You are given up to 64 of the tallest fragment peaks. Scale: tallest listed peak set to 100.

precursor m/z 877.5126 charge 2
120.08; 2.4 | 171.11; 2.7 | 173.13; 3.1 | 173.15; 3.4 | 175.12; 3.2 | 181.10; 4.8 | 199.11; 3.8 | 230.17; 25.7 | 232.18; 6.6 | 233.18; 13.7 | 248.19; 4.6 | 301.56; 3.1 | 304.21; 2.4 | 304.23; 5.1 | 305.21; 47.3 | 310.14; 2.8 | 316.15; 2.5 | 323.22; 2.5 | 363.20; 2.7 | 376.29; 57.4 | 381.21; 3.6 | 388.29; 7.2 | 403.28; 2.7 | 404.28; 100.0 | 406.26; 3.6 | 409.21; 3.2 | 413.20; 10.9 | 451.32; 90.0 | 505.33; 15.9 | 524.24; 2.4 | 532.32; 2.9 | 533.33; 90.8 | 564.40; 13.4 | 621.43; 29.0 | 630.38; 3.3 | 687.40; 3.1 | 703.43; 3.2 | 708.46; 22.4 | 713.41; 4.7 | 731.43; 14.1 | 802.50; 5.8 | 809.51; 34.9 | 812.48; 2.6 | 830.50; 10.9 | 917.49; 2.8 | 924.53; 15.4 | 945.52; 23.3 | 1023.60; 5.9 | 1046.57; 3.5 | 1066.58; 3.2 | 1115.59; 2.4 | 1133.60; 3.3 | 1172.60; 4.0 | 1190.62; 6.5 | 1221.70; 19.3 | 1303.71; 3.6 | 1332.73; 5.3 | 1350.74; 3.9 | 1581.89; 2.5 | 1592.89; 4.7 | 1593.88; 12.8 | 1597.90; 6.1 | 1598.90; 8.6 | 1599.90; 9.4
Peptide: (tmtpro)-VEPTVDTSGIK(tmtpro) (99%)
Modifications: a TMTpro tag on the N-terminus and a TMTpro tag on K11; Mass error: -0.7 ppm; Backbone bonds with an ion: 10 of 10; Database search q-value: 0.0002; Protein: Filamin B (Flnb, A0A0G2JXT8); Organism: Rattus norvegicus; Stretches of unproven order: none
Fragment matches: 404.28 (b1); 533.33 (b2); 451.32 (y1); 376.29 (a1); 305.21 (intact tag); 809.51 (y5); 621.43 (y3); 945.52 (b6); 708.46 (y4); 1221.70 (y9); 505.33 (a2); 924.53 (y6); 731.43 (b4); 564.40 (y2); 830.50 (b5); 413.20 (PTVD internal); 1190.62 (b9); 1023.60 (y7); 802.50 (a5); 1332.73 (y10-H2O); 181.10 (PT-H2O internal); 713.41 (b4-H2O); 1172.60 (b9-H2O); 1350.74 (y10); 199.11 (PT internal); 1303.71 (b10); 1046.57 (b7); 630.38 (b3); 1133.60 (b8); 703.43 (a4); 171.11 (GI internal); 812.48 (b5-H2O); 316.15 (TVD internal); 1115.59 (b8-H2O)

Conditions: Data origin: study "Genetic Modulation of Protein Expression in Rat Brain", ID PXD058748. The sample was taken from Rattus norvegicus. Sample conditions: material: whole brain. Digestion protease: trypsin. The fragmentation method was HCD, and the measurements were made on Orbitrap Fusion.